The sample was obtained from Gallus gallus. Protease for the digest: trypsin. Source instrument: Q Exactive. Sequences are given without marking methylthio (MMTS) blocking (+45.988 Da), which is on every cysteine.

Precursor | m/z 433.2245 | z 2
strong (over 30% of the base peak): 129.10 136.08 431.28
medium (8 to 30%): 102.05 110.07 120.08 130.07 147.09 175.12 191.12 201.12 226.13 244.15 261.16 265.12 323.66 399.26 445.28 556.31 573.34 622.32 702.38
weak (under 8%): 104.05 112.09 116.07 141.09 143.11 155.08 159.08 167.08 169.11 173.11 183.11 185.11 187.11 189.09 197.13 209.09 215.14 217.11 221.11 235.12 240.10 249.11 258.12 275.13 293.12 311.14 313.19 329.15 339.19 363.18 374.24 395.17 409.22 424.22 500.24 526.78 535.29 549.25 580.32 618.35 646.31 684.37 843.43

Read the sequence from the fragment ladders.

The precursor ion at m/z 433.2245 carries charge 2+, so its neutral mass is 864.434 Da.

y ladder, read from the C-terminal end, beginning with water plus a proton (19.018):
y2 261.16: +242.14 = a gap (could be E + L/I, or K + N, in either order)
y3 374.24: +113.08 = L/I
y4 445.28: +71.04 = A
y5 573.34: +128.06 = Q
y6 702.38: +129.04 = E
Delta mass, final y ion to intact peptide (MH+): 163.06 = Y

These singly charged ions give only part of the sequence: YEQAL{242.14}. L is written for L/I.

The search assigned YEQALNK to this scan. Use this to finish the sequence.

NK accounts for the 242.14 gap (calc. 242.138).
Its calculated mass is 864.434 Da, and the precursor gives 864.434.

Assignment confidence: very strong, 98%
Peak identities:
* 102.05 = imm E
* 136.08 = imm Y
* 261.16 = y2
* 265.12 = a2
* 293.12 = b2
* 311.14 = internal EQA-H2O
* 313.19 = internal QAL
* 329.15 = internal EQA
* 374.24 = y3
* 424.22 = precursor-H2O++
* 445.28 = y4
* 556.31 = y5-NH3
* 573.34 = y5
* 684.37 = y6-H2O
* 702.38 = y6